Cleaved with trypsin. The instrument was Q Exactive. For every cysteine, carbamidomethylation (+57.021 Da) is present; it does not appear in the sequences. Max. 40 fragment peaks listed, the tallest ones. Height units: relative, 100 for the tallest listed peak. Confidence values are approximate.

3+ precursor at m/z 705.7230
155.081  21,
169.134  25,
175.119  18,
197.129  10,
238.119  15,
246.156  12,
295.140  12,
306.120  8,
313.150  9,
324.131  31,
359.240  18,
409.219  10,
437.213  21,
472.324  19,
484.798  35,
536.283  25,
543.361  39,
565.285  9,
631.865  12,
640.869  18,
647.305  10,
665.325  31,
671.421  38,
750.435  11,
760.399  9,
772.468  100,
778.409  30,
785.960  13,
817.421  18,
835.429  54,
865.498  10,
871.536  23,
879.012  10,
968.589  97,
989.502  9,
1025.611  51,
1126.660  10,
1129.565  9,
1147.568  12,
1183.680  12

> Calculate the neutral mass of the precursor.
A neutral mass of 2114.147 Da follows from (m/z − 1.00728) × 3.

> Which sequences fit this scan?
EGHIVELGPGTGPVTQALLAR
Estimated confidence: 0.99

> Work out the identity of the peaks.
y1: 175.119
y2: 246.156
y3: 359.240
y4: 472.324
y5: 543.361
y6: 671.421
y7: 772.468
y8: 871.536
y9: 968.589
y9^2: 484.798
y10: 1025.611
y11: 1126.660
y12: 1183.680
y13^2: 640.869
b3: 324.131
b4: 437.213
b5: 536.283
b6: 665.325
b7: 778.409
b8: 835.429
b10: 989.502
b12: 1147.568
y13-18^2: 631.865
b3-18: 306.120
b7-18: 760.399
b8-18: 817.421
b12-18: 1129.565
b12-18^2: 565.285
a4: 409.219
int GP: 155.081
int PV-28: 169.134
int PV: 197.129
int GPGT: 313.150

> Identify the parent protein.
Phospholipid methyltransferase (EHO51_00845, A0A3G8M0E4, Methylocystis rosea), residues 50 to 70.

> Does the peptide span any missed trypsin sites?
No missed sites.

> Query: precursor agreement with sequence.
Calculated m/z 705.7234 implies an error of -0.6 ppm.

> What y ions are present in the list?
y1, y2, y3, y4, y5, y6, y7, y8, y9, y10, y11, y12 and y13.